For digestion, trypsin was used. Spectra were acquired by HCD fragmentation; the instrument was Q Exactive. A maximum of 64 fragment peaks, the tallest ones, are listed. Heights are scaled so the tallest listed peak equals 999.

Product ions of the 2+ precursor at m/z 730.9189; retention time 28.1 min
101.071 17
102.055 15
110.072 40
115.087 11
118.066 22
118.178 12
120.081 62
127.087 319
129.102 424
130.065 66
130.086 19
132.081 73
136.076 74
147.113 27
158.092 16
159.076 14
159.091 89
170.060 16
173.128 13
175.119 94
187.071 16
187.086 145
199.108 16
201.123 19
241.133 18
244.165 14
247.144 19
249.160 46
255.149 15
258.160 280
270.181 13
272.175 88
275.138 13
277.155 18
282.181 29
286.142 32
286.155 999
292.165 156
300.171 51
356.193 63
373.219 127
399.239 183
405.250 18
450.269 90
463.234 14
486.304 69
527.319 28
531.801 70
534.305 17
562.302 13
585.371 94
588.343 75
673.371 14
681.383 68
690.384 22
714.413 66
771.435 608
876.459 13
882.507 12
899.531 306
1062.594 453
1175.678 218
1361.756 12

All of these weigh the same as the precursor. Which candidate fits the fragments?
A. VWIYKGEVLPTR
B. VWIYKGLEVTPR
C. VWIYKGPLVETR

A, sequence VWIYKGEVLPTR.

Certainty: 99%
Fragment assignments:
102.055: immonium E
136.076: immonium Y
158.092: y1-NH3
159.076: internal GE-CO
159.091: immonium W
175.119: y1
187.071: internal GE
199.108: internal PT
249.160: internal IY-CO
258.160: a2
272.175: internal WI-CO
277.155: internal IY
286.142: internal GEV
286.155: b2
292.165: internal YK
300.171: internal WI
356.193: y3-NH3
373.219: y3
399.239: b3
405.250: internal IYK
450.269: y8^2
463.234: internal WIY
486.304: y4
531.801: y9^2
534.305: a4
562.302: b4
585.371: y5
588.343: y10^2
673.371: b5-NH3
681.383: y11^2
714.413: y6
771.435: y7
876.459: b7
882.507: y8-NH3
899.531: y8
1062.594: y9
1175.678: y10
1361.756: y11